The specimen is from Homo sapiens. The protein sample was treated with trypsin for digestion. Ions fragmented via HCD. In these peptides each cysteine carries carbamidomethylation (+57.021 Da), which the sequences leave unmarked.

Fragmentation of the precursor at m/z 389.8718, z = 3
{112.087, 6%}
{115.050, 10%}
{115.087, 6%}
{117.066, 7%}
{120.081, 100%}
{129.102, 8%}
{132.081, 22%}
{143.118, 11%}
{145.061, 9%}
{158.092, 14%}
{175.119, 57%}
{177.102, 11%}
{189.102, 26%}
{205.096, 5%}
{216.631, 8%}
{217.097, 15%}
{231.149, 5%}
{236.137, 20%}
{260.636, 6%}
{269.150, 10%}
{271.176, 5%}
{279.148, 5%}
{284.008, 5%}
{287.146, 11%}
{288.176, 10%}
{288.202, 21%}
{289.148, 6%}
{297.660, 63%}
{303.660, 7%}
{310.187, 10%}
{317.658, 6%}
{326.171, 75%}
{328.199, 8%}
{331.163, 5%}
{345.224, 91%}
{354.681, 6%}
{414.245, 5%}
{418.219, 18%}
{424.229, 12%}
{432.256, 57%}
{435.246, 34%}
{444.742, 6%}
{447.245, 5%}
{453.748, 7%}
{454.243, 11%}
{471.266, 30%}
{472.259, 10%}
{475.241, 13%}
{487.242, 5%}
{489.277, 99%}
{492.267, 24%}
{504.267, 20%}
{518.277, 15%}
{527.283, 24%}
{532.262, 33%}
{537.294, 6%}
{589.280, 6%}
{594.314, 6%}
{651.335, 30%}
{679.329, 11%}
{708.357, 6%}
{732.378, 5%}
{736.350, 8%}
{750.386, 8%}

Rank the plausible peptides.
GGFRGGFGSGIR (99%)

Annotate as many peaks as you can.
112.087 is imm R-NH3; 115.050 is b2; 117.066 is GS-CO internal; 120.081 is imm F; 145.061 is GS internal; 158.092 is y1-NH3; 175.119 is y1; 177.102 is GF-CO internal; 205.096 is GF internal; 216.631 is y4²⁺; 236.137 is y5-H2O²⁺; 271.176 is y2-NH3; 288.202 is y2; 328.199 is y3-NH3; 331.163 is b7-H2O²⁺; 345.224 is y3; 414.245 is y4-H2O; 418.219 is b4; 432.256 is y4; 444.742 is y9-H2O²⁺; 447.245 is a5; 453.748 is y9²⁺; 471.266 is y5-H2O; 475.241 is b5; 489.277 is y5; 504.267 is a6; 518.277 is y10-H2O²⁺; 527.283 is y10²⁺; 532.262 is b6; 651.335 is a7; 679.329 is b7; 708.357 is a8; 732.378 is y8-H2O; 736.350 is b8; 750.386 is y8

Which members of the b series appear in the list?
b2, b4, b5, b6, b7 and b8.

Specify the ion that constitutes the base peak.
The signal at m/z 120.081 corresponds to imm F, namely the immonium ion of phenylalanine.

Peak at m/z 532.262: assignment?
m/z 532.262 is due to b6, that is, the first 6 residues (GGFRGG), charge 1+.